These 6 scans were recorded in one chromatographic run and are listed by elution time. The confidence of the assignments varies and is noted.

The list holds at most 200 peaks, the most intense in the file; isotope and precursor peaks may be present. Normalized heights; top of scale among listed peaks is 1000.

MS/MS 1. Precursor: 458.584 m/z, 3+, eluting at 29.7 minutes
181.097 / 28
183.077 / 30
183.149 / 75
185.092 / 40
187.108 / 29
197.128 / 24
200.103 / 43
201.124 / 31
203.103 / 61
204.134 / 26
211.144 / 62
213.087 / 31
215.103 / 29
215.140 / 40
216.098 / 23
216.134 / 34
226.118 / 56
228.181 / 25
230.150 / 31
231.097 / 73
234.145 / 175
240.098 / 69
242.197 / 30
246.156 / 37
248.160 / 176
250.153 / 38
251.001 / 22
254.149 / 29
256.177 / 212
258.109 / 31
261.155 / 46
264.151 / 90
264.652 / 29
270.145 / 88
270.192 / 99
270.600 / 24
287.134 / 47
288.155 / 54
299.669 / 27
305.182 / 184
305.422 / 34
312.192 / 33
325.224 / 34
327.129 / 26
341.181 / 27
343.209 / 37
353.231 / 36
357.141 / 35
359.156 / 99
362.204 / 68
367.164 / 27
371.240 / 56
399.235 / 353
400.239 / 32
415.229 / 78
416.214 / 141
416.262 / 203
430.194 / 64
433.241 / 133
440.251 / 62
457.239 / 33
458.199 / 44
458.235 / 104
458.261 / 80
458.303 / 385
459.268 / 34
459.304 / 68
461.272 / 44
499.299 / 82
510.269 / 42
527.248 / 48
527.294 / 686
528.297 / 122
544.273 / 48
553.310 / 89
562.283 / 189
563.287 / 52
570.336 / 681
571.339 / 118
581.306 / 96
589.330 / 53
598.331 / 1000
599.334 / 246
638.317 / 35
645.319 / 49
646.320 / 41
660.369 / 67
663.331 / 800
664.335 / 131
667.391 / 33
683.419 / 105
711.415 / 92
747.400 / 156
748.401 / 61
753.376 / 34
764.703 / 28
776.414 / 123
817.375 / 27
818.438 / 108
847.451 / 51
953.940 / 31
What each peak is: 234.15 y2 +SK, 305.18 y3 +A, 433.24 y4 +Q, 562.28 y5 +E, 663.33 y6 +T, 776.41 y7 +I, 847.45 y8 +A, 270.19 b2 +RL, 399.24 b3 +E, 527.29 b4 +Q, 264.15 b4++, 598.33 b5 +A, 299.67 b5++, 711.42 b6 +I, 216.13 y2-H2O, 288.16 y3-NH3, 415.23 y4-H2O, 416.21 y4-NH3, 544.27 y5-H2O, 645.32 y6-H2O, 510.27 b4-NH3, 581.31 b5-NH3, 242.20 a2, 371.24 a3, 499.30 a4, 570.34 a5, 683.42 a6, 197.13 int. IT-H2O, 200.10 int. QA, 203.10 int. TE-CO, 213.09 int. TE-H2O, 215.14 int. IT, 231.10 int. TE, 240.10 int. EQ-H2O, 258.11 int. EQ, 287.13 int. QAS, 359.16 int. TEQ, 430.19 int. TEQA, 264.65 b4++ 13C, 400.24 b3 13C, 528.30 b4 13C, 563.29 y5 13C, 571.34 a5 13C, 599.33 b5 13C, 646.32 y6-H2O 13C, 664.34 y6 13C
Sequence: RLEQAITEQASK, near certain
From protein: Acetylornithine aminotransferase (argD, P59316) | Organism: Chlorobaculum tepidum | Observed mass: 1372.730 Da | Order not fixed by the main ion series: R1-L2, S11-K12

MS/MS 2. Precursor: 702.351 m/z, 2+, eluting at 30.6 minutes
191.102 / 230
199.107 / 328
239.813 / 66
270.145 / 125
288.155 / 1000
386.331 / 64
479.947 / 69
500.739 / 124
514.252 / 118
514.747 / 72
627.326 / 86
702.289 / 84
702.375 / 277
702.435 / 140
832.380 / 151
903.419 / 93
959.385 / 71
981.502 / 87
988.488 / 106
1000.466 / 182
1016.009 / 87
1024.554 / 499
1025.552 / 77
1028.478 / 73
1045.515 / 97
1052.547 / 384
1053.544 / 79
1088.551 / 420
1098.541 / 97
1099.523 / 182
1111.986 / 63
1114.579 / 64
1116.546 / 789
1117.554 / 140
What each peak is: 191.10 y2 +TA, 288.16 y3 +P, 627.33 b5, 988.49 b8 +M(+15.99)LT, 1045.52 b9 +G, 1116.55 b10 +A, 270.15 y3-H2O, 1028.48 b9-NH3, 514.25 b9-H2O++, 514.75 b9-NH3++, 1052.55 b10-CH4SO, 1098.54 b10-H2O, 1099.52 b10-NH3, 1088.55 a10, 199.11 int. PT, 1053.54 b10-CH4SO 13C, 1117.55 b10 13C
Sequence: QQVRDM(+15.99)LTGAPTA, very likely
From protein: Protein RecA (recA, O52393) | Organism: Chlorobaculum tepidum | Observed mass: 1402.687 Da | Order not fixed by the main ion series: Q1-D5, M6-T8, T12-A13

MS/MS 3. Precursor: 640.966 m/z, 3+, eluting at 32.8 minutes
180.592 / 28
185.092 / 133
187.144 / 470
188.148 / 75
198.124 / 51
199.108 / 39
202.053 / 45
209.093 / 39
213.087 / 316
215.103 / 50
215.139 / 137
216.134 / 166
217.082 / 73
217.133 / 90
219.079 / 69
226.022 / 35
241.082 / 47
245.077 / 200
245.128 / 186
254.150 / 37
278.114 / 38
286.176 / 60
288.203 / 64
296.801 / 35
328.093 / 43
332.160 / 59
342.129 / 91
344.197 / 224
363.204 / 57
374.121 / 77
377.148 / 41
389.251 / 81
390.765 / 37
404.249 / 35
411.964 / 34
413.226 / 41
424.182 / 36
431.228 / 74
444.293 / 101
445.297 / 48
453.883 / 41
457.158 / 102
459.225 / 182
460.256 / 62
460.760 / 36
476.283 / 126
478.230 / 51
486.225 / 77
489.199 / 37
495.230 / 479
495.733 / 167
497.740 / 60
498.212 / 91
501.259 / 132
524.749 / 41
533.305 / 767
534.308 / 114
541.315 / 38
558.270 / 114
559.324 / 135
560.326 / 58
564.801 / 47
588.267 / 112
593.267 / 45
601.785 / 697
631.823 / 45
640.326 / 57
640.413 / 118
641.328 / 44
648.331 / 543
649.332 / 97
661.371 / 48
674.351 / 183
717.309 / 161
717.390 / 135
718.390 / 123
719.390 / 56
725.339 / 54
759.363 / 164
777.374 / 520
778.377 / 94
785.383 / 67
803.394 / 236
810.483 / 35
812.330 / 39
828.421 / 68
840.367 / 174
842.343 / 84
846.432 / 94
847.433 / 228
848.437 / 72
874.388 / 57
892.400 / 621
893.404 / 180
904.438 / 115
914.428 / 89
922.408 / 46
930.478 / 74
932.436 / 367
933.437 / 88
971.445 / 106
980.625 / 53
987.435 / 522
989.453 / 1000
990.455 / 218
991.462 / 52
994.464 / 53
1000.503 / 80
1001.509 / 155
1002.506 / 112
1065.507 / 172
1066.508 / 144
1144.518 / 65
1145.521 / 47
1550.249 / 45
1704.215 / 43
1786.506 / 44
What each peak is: 288.20 y2 +IR, 389.25 y3 +T, 476.28 y4 +S, 533.31 y5 +G, 648.33 y6 +D, 777.37 y7 +E, 892.40 y8 +D, 989.45 y9 +P, 495.23 y9++, 216.13 b2 +KS, 460.26 b4 +PF, 559.32 b5 +V, 674.35 b6 +D, 803.39 b7 +E, 932.44 b8 +E, 1144.52 b10 +PD, 759.36 y7-H2O, 874.39 y8-H2O, 971.45 y9-H2O, 486.23 y9-H2O++, 198.12 b2-H2O, 199.11 b2-NH3, 541.32 b5-H2O, 785.38 b7-H2O, 914.43 b8-H2O, 904.44 a8, 185.09 int. SP, 213.09 int. PD, 215.10 int. VD, 217.08 int. DE-CO, 217.13 int. PF-CO, 245.08 int. DE, 245.13 int. PF, 332.16 int. SPF, 342.13 int. EPD, 344.20 int. PFV, 374.12 int. DEE, 431.23 int. SPFV, 457.16 int. PDED, 459.23 int. PFVD, 588.27 int. PFVDE, 717.31 int. PFVDEE, 495.73 y9++ 13C, 534.31 y5 13C, 560.33 b5 13C, 649.33 y6 13C, 778.38 y7 13C, 893.40 y8 13C, 933.44 b8 13C, 990.46 y9 13C, 991.46 y9 13C2, 1145.52 b10 13C
Sequence: KSPFVDEEPDEDGSTIR, near certain
From protein: Uncharacterized protein (CT1940, Q8KB51) | Organism: Chlorobaculum tepidum | Observed mass: 1919.876 Da | Order not fixed by the main ion series: K1-S2, P3-F4, I16-R17
Looks chimeric with: TIAM(+15.99)EGTDGLVR (2+, m/z 639.82): 215.14 b2, 286.18 b3, 444.29 y4, 717.39 y7, 846.43 y8

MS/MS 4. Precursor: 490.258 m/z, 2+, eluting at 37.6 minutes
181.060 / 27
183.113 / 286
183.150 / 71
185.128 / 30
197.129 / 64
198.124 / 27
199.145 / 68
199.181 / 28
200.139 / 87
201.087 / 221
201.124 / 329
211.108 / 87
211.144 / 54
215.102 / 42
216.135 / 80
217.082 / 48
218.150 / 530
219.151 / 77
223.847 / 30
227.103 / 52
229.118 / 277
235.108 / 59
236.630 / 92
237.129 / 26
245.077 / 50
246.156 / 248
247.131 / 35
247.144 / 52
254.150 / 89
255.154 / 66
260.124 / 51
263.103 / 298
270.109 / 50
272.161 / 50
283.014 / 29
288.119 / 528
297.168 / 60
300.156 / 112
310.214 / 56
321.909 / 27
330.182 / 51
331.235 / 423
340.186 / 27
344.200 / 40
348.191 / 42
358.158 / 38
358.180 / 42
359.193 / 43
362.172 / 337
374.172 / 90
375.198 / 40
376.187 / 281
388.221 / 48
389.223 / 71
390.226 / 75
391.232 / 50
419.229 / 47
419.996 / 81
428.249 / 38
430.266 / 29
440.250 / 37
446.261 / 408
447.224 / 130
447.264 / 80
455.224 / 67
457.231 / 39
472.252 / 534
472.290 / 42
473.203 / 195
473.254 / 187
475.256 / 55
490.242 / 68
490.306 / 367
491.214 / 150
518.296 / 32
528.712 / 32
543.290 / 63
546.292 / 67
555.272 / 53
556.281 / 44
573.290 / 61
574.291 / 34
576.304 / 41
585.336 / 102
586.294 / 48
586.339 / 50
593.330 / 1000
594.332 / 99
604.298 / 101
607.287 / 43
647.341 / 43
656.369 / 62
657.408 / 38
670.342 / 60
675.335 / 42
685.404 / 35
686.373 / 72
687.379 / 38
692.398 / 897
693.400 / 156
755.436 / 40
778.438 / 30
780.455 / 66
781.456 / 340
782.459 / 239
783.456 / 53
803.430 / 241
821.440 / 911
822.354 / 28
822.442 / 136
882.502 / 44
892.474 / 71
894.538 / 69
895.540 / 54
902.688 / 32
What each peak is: 218.15 y2 +AK, 331.24 y3 +L, 446.26 y4 +D, 593.33 y5 +F, 297.17 y5++, 692.40 y6 +V, 821.44 y7 +E, 892.47 y8 +A, 288.12 b3 +SAE, 200.14 y2-H2O, 201.12 y2-NH3, 428.25 y4-H2O, 576.30 y5-NH3, 803.43 y7-H2O, 270.11 b3-H2O, 260.12 a3, 185.13 int. LA, 201.09 int. AE, 211.11 int. EV-H2O, 219.15 int. VF-CO, 229.12 int. EV, 235.11 int. FD-CO, 247.14 int. VF, 263.10 int. FD, 300.16 int. AEV, 358.18 int. EVF-H2O, 362.17 int. VFD, 376.19 int. EVF, 447.22 int. AEVF, 475.26 int. VFDL, 491.21 int. EVFD, 447.26 y4 13C, 594.33 y5 13C, 693.40 y6 13C, 822.44 y7 13C
Sequence: SAEVFDLAK, near certain
From protein: Dihydrolipoyl dehydrogenase (lpd, Q8KCW2) | Organism: Chlorobaculum tepidum | Observed mass: 978.501 Da | Order not fixed by the main ion series: A8-K9

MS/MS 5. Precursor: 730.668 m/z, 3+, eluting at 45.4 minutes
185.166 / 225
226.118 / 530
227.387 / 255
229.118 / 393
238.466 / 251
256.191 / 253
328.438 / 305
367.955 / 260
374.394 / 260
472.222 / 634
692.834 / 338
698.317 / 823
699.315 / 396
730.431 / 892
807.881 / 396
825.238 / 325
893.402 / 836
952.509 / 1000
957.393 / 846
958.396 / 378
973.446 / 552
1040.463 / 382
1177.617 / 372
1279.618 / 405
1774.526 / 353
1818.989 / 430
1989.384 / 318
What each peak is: 957.39 y8, 472.22 b5, 698.32 b7 +PE, 973.45 b9 +FQ, 893.40 y8-CH4SO, 1040.46 y9-CH4SO, 226.12 int. PAG, 699.32 b7 13C, 958.40 y8 13C
Sequence: M(+15.99)PAGVPEFQIFPSM(+15.99)SDYNK, toss-up
Observed mass: 2188.982 Da

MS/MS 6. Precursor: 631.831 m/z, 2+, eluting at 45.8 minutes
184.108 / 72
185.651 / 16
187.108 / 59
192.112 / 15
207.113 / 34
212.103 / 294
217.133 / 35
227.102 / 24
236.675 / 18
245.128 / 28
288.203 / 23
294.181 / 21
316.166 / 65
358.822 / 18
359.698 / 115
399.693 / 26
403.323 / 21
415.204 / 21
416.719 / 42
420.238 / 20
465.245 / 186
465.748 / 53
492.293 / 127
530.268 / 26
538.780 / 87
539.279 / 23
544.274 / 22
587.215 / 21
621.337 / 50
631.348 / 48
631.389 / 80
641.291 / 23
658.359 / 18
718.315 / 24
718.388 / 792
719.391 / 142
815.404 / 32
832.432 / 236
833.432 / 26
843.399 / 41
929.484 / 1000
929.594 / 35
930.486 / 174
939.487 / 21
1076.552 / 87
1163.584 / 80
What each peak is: 288.20 y2 +LR, 492.29 y4 +GF, 621.34 y5 +E, 718.39 y6 +P, 359.70 y6++, 832.43 y7 +N, 416.72 y7++, 929.48 y8 +P, 465.25 y8++, 1076.55 y9 +F, 538.78 y9++, 1163.58 y10 +S, 187.11 b2 +VS, 815.40 y7-NH3, 530.27 y9-NH3++, 316.17 b3-H2O, 184.11 int. PN-CO, 212.10 int. PN, 217.13 int. FP-CO, 227.10 int. PE, 245.13 int. FP, 544.27 int. PEGFL, 465.75 y8++ 13C, 539.28 y9++ 13C, 719.39 y6 13C, 833.43 y7 13C, 930.49 y8 13C
Sequence: VSFPNPEGFLR, near certain
From protein: Multidrug resistance protein, AcrA/AcrE family (CT1288, Q8KCW9) | Organism: Chlorobaculum tepidum | Observed mass: 1261.647 Da | Order not fixed by the main ion series: G8-F9, L10-R11

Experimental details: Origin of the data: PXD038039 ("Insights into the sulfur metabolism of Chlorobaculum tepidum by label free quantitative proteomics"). Taxon: Chlorobaculum tepidum TLS. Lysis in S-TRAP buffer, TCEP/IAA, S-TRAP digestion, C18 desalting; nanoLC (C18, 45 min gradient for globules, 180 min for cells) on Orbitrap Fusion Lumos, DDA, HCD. The sample: material: extracellular sulfur globules; time: 20 hours post incubation. The proteins were cleaved with trypsin. The fragments were produced by HCD.